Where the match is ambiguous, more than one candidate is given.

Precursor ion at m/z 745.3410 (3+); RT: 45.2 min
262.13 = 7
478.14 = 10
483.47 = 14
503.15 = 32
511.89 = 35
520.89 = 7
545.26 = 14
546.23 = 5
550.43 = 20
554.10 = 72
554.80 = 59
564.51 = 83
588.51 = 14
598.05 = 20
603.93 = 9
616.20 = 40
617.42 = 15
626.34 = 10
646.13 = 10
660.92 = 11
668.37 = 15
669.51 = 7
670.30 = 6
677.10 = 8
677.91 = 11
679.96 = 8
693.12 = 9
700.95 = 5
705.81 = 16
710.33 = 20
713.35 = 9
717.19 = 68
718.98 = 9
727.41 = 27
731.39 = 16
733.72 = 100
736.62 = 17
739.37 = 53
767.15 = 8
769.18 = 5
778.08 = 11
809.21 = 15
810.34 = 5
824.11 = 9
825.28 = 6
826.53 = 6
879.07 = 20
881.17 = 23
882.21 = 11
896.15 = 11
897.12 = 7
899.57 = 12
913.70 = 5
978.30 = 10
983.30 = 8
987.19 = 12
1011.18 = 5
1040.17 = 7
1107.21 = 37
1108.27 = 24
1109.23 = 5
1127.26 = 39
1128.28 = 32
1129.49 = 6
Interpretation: (tmt)-LATMYSSGSPEGGSDSSESR, probability 0.99
Modified residues: a TMT 6/10/11-plex tag on the N-terminus
Theoretical neutral mass: 2233.0008 Da
Mass error: +0.2 ppm
Bond coverage: 12 of 19
Protein's organism: Mus musculus
Precursor neutral mass: 2233.001 Da
Stretches of unproven order: L1-M4, P10-E11, D15-S16, S17-E18, S19-R20
Fragment annotation:
- 262.13: y2
- 478.14: y4
- 545.26: y11-H2O++
- 554.10: y11++
- 598.05: y12++
- 626.34: y13++
- 646.13: b4
- 668.37: b11-H2O++
- 677.10: b11++
- 679.96: y6
- 705.81: b12++
- 713.35: y15++
- 739.37: p-H2O+++
- 767.15: y7
- 778.08: b14++
- 809.21: b5
- 810.34: b5 isotope
- 824.11: y8
- 825.28: y8 isotope
- 879.07: b16++
- 881.17: y9
- 882.21: y9 isotope
- 896.15: b6
- 897.12: b6 isotope
- 983.30: b7
- 987.19: b18++
- 1040.17: b8
- 1107.21: y11
- 1108.27: y11 isotope
- 1127.26: b9
- 1128.28: b9 isotope

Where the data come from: The sample was obtained from Mus musculus. The digesting enzyme was trypsin. The fragments were produced by CID. Fragments were measured at unit resolution, so match them within 0.5 m/z.